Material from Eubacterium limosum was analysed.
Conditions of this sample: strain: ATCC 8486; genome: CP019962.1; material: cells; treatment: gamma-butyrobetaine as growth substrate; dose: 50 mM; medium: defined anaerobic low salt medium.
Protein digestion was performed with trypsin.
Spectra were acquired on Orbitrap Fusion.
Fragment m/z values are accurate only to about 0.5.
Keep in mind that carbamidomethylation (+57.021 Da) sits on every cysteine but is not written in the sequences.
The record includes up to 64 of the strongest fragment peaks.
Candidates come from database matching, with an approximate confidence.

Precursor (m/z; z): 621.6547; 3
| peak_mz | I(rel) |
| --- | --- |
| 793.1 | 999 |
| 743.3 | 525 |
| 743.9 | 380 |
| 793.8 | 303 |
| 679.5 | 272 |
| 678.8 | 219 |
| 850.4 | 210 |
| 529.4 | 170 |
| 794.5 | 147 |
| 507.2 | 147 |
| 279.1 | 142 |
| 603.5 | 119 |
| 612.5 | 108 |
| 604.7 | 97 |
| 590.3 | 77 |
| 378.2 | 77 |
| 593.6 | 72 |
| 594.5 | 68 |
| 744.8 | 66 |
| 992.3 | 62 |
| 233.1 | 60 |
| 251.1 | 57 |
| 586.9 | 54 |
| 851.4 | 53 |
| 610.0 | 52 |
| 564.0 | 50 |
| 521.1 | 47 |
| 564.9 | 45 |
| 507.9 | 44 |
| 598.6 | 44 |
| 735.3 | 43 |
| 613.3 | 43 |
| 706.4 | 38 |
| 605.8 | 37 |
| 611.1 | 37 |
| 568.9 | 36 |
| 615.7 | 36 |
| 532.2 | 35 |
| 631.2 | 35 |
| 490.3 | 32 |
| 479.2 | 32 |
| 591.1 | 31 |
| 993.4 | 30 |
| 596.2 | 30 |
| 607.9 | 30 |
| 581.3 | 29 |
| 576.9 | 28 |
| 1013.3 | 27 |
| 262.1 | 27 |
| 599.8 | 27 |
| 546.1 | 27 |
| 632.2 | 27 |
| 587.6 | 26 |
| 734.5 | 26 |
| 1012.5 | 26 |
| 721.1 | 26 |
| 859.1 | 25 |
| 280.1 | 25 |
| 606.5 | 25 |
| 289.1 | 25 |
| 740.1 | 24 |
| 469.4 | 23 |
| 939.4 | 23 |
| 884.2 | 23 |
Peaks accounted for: 251.1 [a2]; 279.1 [b2]; 378.2 [b3]; 507.2 [b4]; 529.4 [y9^2]; 678.8 [y12^2]; 743.3 [y13^2]; 793.1 [y14^2]; 850.4 [y15^2]; 992.3 [b9]; 993.4 [b9 13C]
Candidates:
1. YDVEGLEGELLENVKR 0.99
Theoretical neutral mass: 1861.9422 Da; Mass error: +0.1 ppm; Bond coverage: 6 of 15; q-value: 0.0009; Precursor neutral mass: 1861.942 Da